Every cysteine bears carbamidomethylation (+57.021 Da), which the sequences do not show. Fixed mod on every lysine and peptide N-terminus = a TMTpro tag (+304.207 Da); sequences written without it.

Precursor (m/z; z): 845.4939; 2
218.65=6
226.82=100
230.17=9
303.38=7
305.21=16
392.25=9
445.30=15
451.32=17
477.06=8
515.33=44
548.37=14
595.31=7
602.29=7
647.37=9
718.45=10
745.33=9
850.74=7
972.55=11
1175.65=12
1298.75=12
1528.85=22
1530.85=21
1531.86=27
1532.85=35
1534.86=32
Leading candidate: SLNVTGIADLNIR, 90%
PTMs: only the fixed ones | Precursor mass error: -0.8 ppm | Explained intensity: 24% | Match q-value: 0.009 | Organism: Bdellovibrio bacteriovorus | Precursor neutral mass: 1688.973 Da
Matched peaks:
218.65=6 "n/a"
226.82=100 "n/a"
230.17=9 "n/a"
303.38=7 "n/a"
305.21=16 "cleaved tag"
392.25=9 "b1"
445.30=15 "n/a"
451.32=17 "n/a"
477.06=8 "n/a"
515.33=44 "y4"
548.37=14 "n/a"
595.31=7 "n/a"
602.29=7 "n/a"
647.37=9 "n/a"
718.45=10 "b4"
745.33=9 "n/a"
850.74=7 "n/a"
972.55=11 "y9"
1175.65=12 "b9"
1298.75=12 "y12"
1528.85=22 "n/a"
1530.85=21 "n/a"
1531.86=27 "n/a"
1532.85=35 "n/a"
1534.86=32 "n/a"

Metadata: The biological material was derived from Bdellovibrio bacteriovorus HD100. Sample conditions: strain: HD100 and K-12 MG1655; material: cell pellet; genotype: wild type; medium: Ca/HEPES buffer. Enzymatic digestion was performed using trypsin. These spectra were measured on Orbitrap Fusion Lumos.